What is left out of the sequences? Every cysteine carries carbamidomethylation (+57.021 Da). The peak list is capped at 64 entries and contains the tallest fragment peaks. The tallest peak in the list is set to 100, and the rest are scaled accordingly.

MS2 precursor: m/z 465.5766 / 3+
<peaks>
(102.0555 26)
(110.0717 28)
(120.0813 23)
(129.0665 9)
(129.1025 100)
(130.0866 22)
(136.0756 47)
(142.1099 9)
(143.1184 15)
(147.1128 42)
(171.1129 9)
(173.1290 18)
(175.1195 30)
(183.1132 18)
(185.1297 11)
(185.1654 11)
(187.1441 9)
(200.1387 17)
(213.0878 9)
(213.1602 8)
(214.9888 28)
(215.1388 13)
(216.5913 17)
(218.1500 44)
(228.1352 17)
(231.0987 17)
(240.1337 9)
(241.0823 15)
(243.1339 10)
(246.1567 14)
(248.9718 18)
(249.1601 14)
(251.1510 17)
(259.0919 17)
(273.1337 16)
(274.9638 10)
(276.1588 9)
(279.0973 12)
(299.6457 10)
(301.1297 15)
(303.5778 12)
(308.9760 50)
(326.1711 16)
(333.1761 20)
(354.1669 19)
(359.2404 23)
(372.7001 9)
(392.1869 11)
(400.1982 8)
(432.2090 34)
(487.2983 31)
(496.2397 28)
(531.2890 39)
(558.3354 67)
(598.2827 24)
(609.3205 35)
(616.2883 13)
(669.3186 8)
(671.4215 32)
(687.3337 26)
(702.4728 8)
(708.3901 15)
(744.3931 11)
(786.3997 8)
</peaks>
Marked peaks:
m/z 147.1128: y1
m/z 218.1500: y2
m/z 333.1761: y3
m/z 496.2397: y4
m/z 609.3205: y5
m/z 708.3901: y6
m/z 432.2090: b4
m/z 616.2883: b6
m/z 687.3337: b7
m/z 786.3997: b8
m/z 129.1025: y1-H2O
m/z 130.0866: y1-NH3
m/z 200.1387: y2-H2O
m/z 598.2827: b6-H2O
m/z 299.6457: b6-H2O 2+
m/z 669.3186: b7-H2O
m/z 136.0756: Y immonium
Assignment: KTSDPSAVLYDAK
Match probability: 99%
Modified residues: none
Calculated monoisotopic mass: 1393.7089 Da
Precursor error: -0.7 ppm
Intensity explained: 37%
Species: Anncaliia algerae
Observed mass: 1393.708 Da
Order taken from the database: K1-D4, P5-S6

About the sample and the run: The sample was sourced from Anncaliia algerae. The sample: material: purified polar tubes from germinated spores; extract: 2.5% SDS extract. The protease here was trypsin. Note that the data were acquired on Q Exactive HF with HCD fragmentation.